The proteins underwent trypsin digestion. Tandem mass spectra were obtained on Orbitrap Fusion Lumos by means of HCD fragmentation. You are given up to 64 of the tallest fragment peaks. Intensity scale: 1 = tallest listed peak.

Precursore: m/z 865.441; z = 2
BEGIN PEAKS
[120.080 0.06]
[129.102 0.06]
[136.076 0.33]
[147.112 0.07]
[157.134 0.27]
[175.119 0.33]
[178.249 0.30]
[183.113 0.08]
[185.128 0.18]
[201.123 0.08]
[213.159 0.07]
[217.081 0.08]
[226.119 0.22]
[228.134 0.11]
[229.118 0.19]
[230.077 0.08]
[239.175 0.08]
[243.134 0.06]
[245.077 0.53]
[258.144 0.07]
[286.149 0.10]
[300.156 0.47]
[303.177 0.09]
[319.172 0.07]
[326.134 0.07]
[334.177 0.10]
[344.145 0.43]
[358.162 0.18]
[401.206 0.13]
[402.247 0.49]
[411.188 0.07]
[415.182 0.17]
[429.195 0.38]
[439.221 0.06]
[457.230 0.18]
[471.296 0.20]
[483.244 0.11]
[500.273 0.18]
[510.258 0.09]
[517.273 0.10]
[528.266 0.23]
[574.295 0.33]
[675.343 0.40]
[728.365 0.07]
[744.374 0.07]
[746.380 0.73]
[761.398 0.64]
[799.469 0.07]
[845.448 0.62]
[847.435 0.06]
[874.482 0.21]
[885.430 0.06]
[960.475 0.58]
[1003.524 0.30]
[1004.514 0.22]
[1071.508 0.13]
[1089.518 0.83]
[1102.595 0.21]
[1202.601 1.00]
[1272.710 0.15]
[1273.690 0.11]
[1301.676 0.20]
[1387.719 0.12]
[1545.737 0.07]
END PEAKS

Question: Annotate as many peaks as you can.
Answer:
ion	m/z
a2	157.134
y1	175.119
b2	185.128
LD-CO internal	201.123
VL internal	213.159
DE-CO internal	217.081
VQ internal	228.134
LD internal	229.118
LE internal	243.134
DE internal	245.077
y2-NH3	286.149
b3	300.156
y2	303.177
DEV-H2O internal	326.134
DEV internal	344.145
LDE internal	358.162
a4	401.206
y3	402.247
b4-H2O	411.188
EDVA internal	415.182
b4	429.195
LDEV internal	457.230
a5	500.273
b5-H2O	510.258
y4	517.273
b5	528.266
y5	574.295
y6	675.343
y7-H2O	728.365
y7	746.380
y8	845.448
y9	960.475
y10-H2O	1071.508
y10	1089.518
y11	1202.601
y12	1301.676
y14	1545.737

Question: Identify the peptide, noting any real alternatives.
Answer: ALDEVLEDVATGDVQR, 0.90